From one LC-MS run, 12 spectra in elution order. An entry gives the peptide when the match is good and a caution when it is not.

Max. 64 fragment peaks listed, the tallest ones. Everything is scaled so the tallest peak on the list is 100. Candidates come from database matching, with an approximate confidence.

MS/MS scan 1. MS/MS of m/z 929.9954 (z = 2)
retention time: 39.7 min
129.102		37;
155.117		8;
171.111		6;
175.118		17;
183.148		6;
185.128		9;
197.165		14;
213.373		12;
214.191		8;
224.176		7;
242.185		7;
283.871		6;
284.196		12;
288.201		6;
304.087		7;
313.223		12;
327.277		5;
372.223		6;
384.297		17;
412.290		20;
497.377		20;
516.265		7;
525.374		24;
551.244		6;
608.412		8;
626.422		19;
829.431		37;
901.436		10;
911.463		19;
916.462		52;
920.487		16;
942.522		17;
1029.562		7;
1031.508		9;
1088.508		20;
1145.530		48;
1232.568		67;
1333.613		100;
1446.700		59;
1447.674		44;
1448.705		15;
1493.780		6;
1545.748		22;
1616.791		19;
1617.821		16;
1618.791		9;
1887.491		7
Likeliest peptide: KIAVLTSGGDSPGMNAAIR at M+1 [confident]
Interpreted peaks:
- 175.12: y1
- 288.20: y2
- 829.43: y8
- 916.46: y9
- 1088.51: y11
- 1145.53: y12
- 1232.57: y13
- 1333.61: y14
- 1446.70: y15
- 1545.75: y16
- 1616.79: y17
- 242.19: b2
- 313.22: b3
- 412.29: b4
- 525.37: b5
- 626.42: b6
- 942.52: b10
- 1029.56: b11
- 224.18: b2-H2O
- 608.41: b6-H2O
- 214.19: a2
- 384.30: a4
- 497.38: a5
- 920.49: precursor-H2O²⁺
- 171.11: int(AV)
- 185.13: int(IA)
- 284.20: int(IAV)

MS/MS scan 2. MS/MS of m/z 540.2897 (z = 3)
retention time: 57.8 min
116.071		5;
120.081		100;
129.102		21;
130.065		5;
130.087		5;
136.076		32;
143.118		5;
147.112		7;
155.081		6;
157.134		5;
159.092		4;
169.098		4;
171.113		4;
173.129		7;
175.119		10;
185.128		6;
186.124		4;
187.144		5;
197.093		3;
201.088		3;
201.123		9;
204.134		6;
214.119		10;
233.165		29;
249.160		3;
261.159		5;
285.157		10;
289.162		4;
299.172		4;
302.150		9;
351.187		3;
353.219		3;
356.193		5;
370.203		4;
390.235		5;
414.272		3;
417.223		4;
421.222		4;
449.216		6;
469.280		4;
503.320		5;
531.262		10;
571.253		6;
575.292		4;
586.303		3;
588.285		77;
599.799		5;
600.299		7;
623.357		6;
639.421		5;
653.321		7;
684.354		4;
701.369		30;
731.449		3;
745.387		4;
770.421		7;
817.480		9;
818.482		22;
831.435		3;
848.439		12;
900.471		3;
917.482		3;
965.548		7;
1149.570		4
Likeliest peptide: VNAIAPGFFIGNQNR at M+1 [confident]
Interpreted peaks:
- 175.12: y1
- 289.16: y2
- 417.22: y3
- 531.26: y4
- 588.29: y5
- 701.37: y6
- 351.19: y6²⁺
- 848.44: y7
- 1149.57: y10
- 575.29: y10²⁺
- 214.12: b2
- 285.16: b3
- 469.28: b5
- 623.36: b7
- 770.42: b8
- 917.48: b9
- 571.25: y5-NH3
- 684.35: y6-NH3
- 197.09: b2-NH3
- 900.47: b9-NH3
- 186.12: a2
- 143.12: int(IG-CO)
- 155.08: int(PG)
- 157.13: int(AI-CO)
- 169.10: int(AP)
- 171.11: int(IG)
- 185.13: int(AI)
- 233.17: int(FI-CO)
- 261.16: int(FI)
- 299.17: int(NAI)
- 302.15: int(PGF)
- 353.22: int(AIAP)
- 449.22: int(PGFF)
- 120.08: imm(F)

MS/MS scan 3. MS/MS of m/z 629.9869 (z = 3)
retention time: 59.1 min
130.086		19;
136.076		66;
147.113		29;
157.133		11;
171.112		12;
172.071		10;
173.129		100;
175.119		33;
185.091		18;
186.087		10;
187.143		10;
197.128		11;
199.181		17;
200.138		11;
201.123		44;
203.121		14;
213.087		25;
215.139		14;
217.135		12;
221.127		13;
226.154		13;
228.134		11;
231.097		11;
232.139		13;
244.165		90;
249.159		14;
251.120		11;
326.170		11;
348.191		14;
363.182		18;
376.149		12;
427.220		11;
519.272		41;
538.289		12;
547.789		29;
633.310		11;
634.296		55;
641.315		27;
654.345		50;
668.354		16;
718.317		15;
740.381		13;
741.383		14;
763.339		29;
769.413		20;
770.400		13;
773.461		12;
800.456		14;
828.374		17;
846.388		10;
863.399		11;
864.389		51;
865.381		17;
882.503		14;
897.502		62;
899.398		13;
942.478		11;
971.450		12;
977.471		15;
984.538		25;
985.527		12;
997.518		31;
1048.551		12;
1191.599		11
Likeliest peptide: GNPTVEVDVITEN(+0.98)GVMGR [likely]
Interpreted peaks:
- 175.12: y1
- 232.14: y2
- 363.18: y3
- 519.27: y5
- 634.30: y6
- 763.34: y7
- 864.39: y8
- 977.47: y9
- 172.07: b2
- 846.39: y8-H2O

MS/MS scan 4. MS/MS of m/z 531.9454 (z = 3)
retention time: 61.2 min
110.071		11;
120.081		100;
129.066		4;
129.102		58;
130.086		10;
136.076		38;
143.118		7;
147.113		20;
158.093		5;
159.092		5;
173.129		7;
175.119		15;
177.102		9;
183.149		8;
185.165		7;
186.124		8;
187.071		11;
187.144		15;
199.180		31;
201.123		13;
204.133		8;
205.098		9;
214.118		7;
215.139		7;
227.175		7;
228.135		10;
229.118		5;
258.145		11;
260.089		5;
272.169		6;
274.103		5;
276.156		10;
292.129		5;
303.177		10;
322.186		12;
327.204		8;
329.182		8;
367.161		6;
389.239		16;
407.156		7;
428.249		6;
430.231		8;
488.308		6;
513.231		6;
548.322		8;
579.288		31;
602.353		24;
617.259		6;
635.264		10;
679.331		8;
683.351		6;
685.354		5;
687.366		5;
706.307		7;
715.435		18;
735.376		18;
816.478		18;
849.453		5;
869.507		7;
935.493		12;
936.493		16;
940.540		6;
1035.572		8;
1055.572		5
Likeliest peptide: FGSDLDAATLNVIEK at M+1 [confident]
Interpreted peaks:
- 147.11: y1
- 276.16: y2
- 389.24: y3
- 488.31: y4
- 602.35: y5
- 715.44: y6
- 816.48: y7
- 205.10: b2
- 292.13: b3
- 407.16: b4
- 635.26: b6
- 706.31: b7
- 129.10: y1-H2O
- 130.09: y1-NH3
- 258.15: y2-H2O
- 869.51: y8-H2O
- 940.54: y9-H2O
- 1055.57: y10-H2O
- 617.26: b6-H2O
- 177.10: a2
- 260.09: int(GSD)
- 327.20: int(LNV)
- 329.18: int(TLN)
- 428.25: int(TLNV)
- 120.08: imm(F)

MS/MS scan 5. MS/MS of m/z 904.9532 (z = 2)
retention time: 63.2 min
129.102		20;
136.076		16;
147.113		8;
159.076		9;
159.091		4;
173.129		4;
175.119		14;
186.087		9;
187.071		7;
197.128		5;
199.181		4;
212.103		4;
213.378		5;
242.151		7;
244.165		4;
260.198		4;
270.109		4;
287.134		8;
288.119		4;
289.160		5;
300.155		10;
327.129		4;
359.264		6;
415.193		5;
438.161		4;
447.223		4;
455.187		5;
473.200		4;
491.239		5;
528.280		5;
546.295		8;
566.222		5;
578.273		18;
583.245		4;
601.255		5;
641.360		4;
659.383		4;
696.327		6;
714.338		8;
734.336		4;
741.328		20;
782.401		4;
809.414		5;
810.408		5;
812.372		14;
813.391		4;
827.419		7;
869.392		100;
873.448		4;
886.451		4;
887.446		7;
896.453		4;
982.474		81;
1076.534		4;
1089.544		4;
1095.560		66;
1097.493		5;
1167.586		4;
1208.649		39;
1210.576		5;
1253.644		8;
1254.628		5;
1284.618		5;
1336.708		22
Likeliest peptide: GQ(+0.98)TGQQLLLGAYSAMNR [probable]
Interpreted peaks:
- 175.12: y1
- 289.16: y2
- 491.24: y4
- 578.27: y5
- 741.33: y6
- 812.37: y7
- 869.39: y8
- 982.47: y9
- 1095.56: y10
- 1208.65: y11
- 1336.71: y12
- 187.07: b2
- 288.12: b3
- 473.20: b5
- 601.26: b6
- 714.34: b7
- 827.42: b8
- 270.11: b3-H2O
- 327.13: b4-H2O
- 455.19: b5-H2O
- 583.25: b6-H2O
- 696.33: b7-H2O
- 809.41: b8-H2O
- 810.41: b8-NH3
- 159.08: a2
- 896.45: precursor-NH3²⁺
- 186.09: int(GQ)
- 242.15: int(QL)
- 287.13: int(TGQ)
- 415.19: int(TGQQ)
- 136.08: imm(Y)

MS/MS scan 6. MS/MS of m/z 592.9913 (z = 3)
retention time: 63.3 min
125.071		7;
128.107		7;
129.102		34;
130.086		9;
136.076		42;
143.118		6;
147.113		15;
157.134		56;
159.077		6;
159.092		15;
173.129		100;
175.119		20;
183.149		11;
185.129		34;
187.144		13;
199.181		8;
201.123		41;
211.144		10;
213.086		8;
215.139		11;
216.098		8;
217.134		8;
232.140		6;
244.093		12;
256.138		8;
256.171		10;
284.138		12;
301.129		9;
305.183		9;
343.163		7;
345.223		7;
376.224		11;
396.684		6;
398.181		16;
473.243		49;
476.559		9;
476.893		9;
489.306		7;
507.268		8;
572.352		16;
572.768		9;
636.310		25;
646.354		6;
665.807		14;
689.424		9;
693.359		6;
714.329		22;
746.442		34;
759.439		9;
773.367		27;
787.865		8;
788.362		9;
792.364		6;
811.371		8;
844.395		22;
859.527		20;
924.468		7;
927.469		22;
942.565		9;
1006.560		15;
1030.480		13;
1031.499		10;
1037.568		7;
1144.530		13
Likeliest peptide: AIAAGADTVM(+15.99)LGSLLAGTK at M+1 [confident]
Interpreted peaks:
- 147.11: y1
- 305.18: y3
- 376.22: y4
- 489.31: y5
- 689.42: y7
- 746.44: y8
- 859.53: y9
- 1006.56: y10
- 185.13: b2
- 129.10: y1-H2O
- 130.09: y1-NH3
- 942.57: y10-CH4SO
- 157.13: a2
- 244.09: int(GAD)

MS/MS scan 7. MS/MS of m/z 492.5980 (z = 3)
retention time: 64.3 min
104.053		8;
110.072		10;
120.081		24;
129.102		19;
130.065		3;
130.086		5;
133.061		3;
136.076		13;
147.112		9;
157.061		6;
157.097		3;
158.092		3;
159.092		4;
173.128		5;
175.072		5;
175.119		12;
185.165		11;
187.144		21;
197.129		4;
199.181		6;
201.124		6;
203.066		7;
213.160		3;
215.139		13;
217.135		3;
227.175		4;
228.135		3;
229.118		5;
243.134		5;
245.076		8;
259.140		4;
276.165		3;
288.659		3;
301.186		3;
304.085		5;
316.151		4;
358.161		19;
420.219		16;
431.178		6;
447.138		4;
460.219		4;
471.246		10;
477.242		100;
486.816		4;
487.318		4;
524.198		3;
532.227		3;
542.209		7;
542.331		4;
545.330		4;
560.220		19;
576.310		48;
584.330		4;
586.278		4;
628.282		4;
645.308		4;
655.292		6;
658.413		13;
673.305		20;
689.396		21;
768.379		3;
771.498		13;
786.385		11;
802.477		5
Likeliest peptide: SDIDEIILVGGSTR at M+1 [confident]
Interpreted peaks:
- 175.12: y1
- 276.17: y2
- 420.22: y4
- 477.24: y5
- 576.31: y6
- 288.66: y6²⁺
- 689.40: y7
- 802.48: y8
- 203.07: b2
- 316.15: b3
- 431.18: b4
- 560.22: b5
- 673.31: b6
- 786.39: b7
- 158.09: y1-NH3
- 259.14: y2-NH3
- 460.22: y5-NH3
- 542.21: b5-H2O
- 655.29: b6-H2O
- 768.38: b7-H2O
- 175.07: a2
- 532.23: a5
- 645.31: a6
- 129.10: int(VG-CO)
- 157.10: int(VG)
- 185.17: int(LV-CO)
- 199.18: int(II-CO)
- 201.12: int(DI-CO)
- 213.16: int(LV)
- 215.14: int(EI-CO)
- 227.18: int(II)
- 229.12: int(DI)
- 243.13: int(EI)
- 245.08: int(DE)
- 358.16: int(IDE)
- 471.25: int(IDEI)

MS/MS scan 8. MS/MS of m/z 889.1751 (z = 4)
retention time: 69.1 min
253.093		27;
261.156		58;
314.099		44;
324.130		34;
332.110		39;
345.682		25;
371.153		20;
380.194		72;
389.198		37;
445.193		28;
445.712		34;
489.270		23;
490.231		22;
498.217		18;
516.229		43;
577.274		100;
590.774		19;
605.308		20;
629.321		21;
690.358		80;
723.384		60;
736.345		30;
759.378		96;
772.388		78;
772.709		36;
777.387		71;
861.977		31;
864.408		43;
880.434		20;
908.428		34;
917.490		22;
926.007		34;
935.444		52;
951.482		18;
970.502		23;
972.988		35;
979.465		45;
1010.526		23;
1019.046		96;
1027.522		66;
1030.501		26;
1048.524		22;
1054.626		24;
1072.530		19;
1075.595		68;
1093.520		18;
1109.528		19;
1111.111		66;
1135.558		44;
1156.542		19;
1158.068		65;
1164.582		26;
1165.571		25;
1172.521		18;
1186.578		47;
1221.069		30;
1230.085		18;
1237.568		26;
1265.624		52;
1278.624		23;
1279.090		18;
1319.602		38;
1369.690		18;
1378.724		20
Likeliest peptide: HDAPGVLSMANSGPGTN(+0.98)GSQFFITHGPTPWLDNK at M+2 [probable]
Interpreted peaks:
- 261.16: y2
- 489.27: y4
- 772.39: y6
- 970.50: y8
- 1027.52: y9
- 1164.58: y10
- 1265.62: y11
- 1378.72: y12
- 972.99: y17²⁺
- 1030.50: y18²⁺
- 1109.53: y20²⁺
- 1158.07: y21²⁺
- 1186.58: y22²⁺
- 1230.09: y23²⁺
- 253.09: b2
- 324.13: b3
- 577.27: b6
- 690.36: b7
- 345.68: b7²⁺
- 777.39: b8
- 389.20: b8²⁺
- 908.43: b9
- 979.47: b10
- 490.23: b10²⁺
- 1093.52: b11
- 590.77: b12²⁺
- 1237.57: b13
- 1221.07: y23-H2O²⁺
- 759.38: b8-H2O
- 380.19: b8-H2O²⁺
- 445.71: b9-H2O²⁺
- 880.43: a9

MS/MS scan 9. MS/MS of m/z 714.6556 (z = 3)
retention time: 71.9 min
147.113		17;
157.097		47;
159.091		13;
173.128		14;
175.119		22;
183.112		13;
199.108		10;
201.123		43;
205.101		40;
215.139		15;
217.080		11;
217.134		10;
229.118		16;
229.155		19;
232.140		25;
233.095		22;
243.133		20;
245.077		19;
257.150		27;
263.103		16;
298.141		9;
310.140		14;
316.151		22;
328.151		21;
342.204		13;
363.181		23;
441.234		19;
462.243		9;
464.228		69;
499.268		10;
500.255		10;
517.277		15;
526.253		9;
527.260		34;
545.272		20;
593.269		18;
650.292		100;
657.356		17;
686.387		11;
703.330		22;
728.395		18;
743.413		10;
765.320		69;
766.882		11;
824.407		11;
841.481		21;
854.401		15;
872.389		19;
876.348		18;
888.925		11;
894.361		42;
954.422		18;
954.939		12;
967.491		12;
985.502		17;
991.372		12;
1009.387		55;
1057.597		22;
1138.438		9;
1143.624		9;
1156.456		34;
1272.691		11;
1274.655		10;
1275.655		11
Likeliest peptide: VGSGPFPTELFDEDGETMGR at M+1 [confident]
Interpreted peaks:
- 175.12: y1
- 232.14: y2
- 363.18: y3
- 464.23: y4
- 593.27: y5
- 650.29: y6
- 765.32: y7
- 894.36: y8
- 1009.39: y9
- 1156.46: y10
- 157.10: b2
- 545.27: b6
- 985.50: b10
- 876.35: y8-H2O
- 991.37: y9-H2O
- 1138.44: y10-H2O
- 527.26: b6-H2O
- 854.40: b9-H2O
- 967.49: b10-H2O
- 517.28: a6
- 199.11: int(PT)
- 205.10: int(TM-CO)
- 215.14: int(EL-CO)
- 217.08: int(DE-CO)
- 233.10: int(TM)
- 243.13: int(EL)
- 245.08: int(DE)
- 263.10: int(FD)
- 310.14: int(PTE-H2O)
- 328.15: int(PTE)
- 441.23: int(PTEL)
- 703.33: int(PTELFD)

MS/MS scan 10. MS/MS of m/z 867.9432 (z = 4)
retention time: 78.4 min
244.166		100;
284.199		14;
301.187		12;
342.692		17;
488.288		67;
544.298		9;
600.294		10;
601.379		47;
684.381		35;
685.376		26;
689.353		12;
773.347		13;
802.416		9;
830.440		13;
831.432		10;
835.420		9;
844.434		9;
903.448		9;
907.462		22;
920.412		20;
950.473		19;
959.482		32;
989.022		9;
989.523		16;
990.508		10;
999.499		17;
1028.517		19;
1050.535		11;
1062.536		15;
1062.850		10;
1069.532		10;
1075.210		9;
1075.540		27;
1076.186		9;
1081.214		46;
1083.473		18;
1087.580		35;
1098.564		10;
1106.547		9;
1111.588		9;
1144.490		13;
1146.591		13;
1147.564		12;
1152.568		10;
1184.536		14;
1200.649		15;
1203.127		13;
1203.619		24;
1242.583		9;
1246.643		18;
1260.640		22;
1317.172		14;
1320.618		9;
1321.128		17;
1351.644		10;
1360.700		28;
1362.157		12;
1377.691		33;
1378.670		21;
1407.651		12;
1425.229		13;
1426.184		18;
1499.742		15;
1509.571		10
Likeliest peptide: IIGTSFESLDLAEDRGSFSELLKENDIPFPK at M+1 [confident]
Interpreted peaks:
- 244.17: y2
- 488.29: y4
- 601.38: y5
- 301.19: y5²⁺
- 830.44: y7
- 959.48: y8
- 1087.58: y9
- 544.30: y9²⁺
- 1200.65: y10
- 989.02: y17²⁺
- 1146.59: y20²⁺
- 1203.13: y21²⁺
- 802.42: y21³⁺
- 1260.64: y22²⁺
- 1317.17: y23²⁺
- 1360.70: y24²⁺
- 907.46: y24³⁺
- 1425.23: y25²⁺
- 950.47: y25³⁺
- 999.50: y26³⁺
- 1028.52: y27³⁺
- 1081.21: y29³⁺
- 284.20: b3
- 835.42: b8
- 1075.54: b29³⁺
- 1246.64: b23-NH3²⁺
- 989.52: y17²⁺ M+1
- 1203.62: y21²⁺ M+1

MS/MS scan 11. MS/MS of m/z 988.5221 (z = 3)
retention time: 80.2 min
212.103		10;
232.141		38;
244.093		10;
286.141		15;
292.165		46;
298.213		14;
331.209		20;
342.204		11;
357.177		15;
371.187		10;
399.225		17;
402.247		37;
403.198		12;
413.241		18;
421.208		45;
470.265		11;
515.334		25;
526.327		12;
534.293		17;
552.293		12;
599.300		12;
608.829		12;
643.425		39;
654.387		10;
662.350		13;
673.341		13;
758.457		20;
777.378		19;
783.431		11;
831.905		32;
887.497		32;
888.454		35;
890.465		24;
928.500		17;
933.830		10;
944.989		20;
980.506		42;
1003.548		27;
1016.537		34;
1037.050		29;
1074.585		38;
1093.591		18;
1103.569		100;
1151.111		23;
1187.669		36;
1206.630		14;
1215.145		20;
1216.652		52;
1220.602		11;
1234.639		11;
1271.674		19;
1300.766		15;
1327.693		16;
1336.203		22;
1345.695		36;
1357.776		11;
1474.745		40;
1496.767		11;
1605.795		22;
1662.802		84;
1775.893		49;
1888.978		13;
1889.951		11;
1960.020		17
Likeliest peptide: YKELQDIIAILGMEELSEEDKLAVGR at M+1 [confident]
Interpreted peaks:
- 232.14: y2
- 331.21: y3
- 402.25: y4
- 515.33: y5
- 643.43: y6
- 758.46: y7
- 887.50: y8
- 1016.54: y9
- 1103.57: y10
- 552.29: y10²⁺
- 1216.65: y11
- 608.83: y11²⁺
- 1345.70: y12
- 1474.75: y13
- 1605.80: y14
- 1662.80: y15
- 831.91: y15²⁺
- 1775.89: y16
- 888.45: y16²⁺
- 1888.98: y17
- 944.99: y17²⁺
- 1960.02: y18
- 980.51: y18²⁺
- 1037.05: y19²⁺
- 1093.59: y20²⁺
- 1151.11: y21²⁺
- 1215.15: y22²⁺
- 1271.67: y23²⁺
- 1336.20: y24²⁺
- 933.83: y25³⁺
- 292.17: b2
- 421.21: b3
- 534.29: b4
- 662.35: b5
- 777.38: b6
- 890.47: b7
- 1003.55: b8
- 1074.59: b9
- 1187.67: b10
- 1300.77: b11
- 1357.78: b12
- 1327.69: y12-H2O
- 1206.63: y22-NH3²⁺
- 403.20: b3-H2O
- 244.09: int(QD)
- 298.21: int(IIA)
- 342.20: int(DII)
- 357.18: int(LQD)
- 413.24: int(DIIA)
- 470.27: int(LQDI)

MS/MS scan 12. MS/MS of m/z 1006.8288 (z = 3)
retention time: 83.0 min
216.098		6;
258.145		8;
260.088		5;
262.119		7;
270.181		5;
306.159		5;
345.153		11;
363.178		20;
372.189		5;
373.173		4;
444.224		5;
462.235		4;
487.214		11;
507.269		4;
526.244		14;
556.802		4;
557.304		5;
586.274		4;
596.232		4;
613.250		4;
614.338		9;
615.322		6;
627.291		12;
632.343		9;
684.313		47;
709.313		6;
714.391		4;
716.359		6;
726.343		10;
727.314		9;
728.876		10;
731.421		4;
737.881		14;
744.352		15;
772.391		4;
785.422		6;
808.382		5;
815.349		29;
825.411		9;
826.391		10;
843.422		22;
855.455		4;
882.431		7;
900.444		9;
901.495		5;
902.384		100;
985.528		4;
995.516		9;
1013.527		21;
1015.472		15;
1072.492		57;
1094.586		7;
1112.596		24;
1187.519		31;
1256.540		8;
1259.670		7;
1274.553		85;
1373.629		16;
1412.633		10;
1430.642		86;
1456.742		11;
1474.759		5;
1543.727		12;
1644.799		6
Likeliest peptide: TGVNDSGLVGLVFNTIGVSDGISMGTYGMR at M+1 [confident]
Interpreted peaks:
- 306.16: y2
- 363.18: y3
- 526.24: y4
- 627.29: y5
- 684.31: y6
- 815.35: y7
- 902.38: y8
- 1015.47: y9
- 1072.49: y10
- 1187.52: y11
- 1274.55: y12
- 1373.63: y13
- 1430.64: y14
- 1543.73: y15
- 258.15: b3
- 372.19: b4
- 487.21: b5
- 744.35: b8
- 843.42: b9
- 900.44: b10
- 1013.53: b11
- 1112.60: b12
- 1259.67: b13
- 1474.76: b15
- 1256.54: y12-H2O
- 1412.63: y14-H2O
- 726.34: b8-H2O
- 825.41: b9-H2O
- 826.39: b9-NH3
- 882.43: b10-H2O
- 995.52: b11-H2O
- 1094.59: b12-H2O
- 1456.74: b15-H2O
- 716.36: a8
- 985.53: a11
- 216.10: int(NT)
- 260.09: int(DSG)
- 262.12: int(FN)
- 270.18: int(GLV)
- 373.17: int(DSGL)
- 462.24: int(VFNT)

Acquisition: Organism: Maribacter sp. MAR_2009_72. Recorded for this sample: strain: MAR_2009_72 (DSM 29384); material: cells; medium: HaHa_100V with 0.3 g/L casamino acids; treatment: galactose; dose: 2 g/L; time: harvest at OD600 0.25. The digesting enzyme was trypsin. MS instrument: Q Exactive HF | fragmentation: HCD.